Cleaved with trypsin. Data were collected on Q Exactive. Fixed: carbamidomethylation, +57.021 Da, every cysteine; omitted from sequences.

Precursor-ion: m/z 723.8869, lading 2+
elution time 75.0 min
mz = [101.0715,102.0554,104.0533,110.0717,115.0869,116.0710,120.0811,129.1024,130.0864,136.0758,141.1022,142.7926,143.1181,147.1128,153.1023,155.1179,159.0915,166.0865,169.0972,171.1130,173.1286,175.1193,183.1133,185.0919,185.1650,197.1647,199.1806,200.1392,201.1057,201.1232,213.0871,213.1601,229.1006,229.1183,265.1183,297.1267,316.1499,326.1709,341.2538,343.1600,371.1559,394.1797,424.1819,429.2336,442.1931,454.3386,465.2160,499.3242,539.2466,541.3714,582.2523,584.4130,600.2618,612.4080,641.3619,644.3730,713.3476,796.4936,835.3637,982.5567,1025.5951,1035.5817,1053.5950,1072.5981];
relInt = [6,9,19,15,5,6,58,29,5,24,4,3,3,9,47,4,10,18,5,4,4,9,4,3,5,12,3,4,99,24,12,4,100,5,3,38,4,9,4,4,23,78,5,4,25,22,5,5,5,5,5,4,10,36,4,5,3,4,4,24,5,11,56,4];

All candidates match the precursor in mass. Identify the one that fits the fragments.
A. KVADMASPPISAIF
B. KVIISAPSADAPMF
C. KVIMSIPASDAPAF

Candidate B. Ion matches (b and y): 1 for A, 12 for B and 2 for C.

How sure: 0.99
Peak identities: 104.0533 -> imm. M, 120.0811 -> imm. F, 166.0865 -> y1+, 297.1267 -> y2+, 341.2538 -> b3+, 343.1600 -> int SAPS, 371.1559 -> int PSAD, 394.1797 -> y3+, 442.1931 -> int PSADA, 454.3386 -> b4+, 465.2160 -> y4+, 539.2466 -> int PSADAP, 541.3714 -> b5+, 584.4130 -> a6+, 612.4080 -> b6+, 796.4936 -> b8+, 835.3637 -> y8+, 982.5567 -> b10+, 1025.5951 -> a11+, 1035.5817 -> b11-H2O+, 1053.5950 -> b11+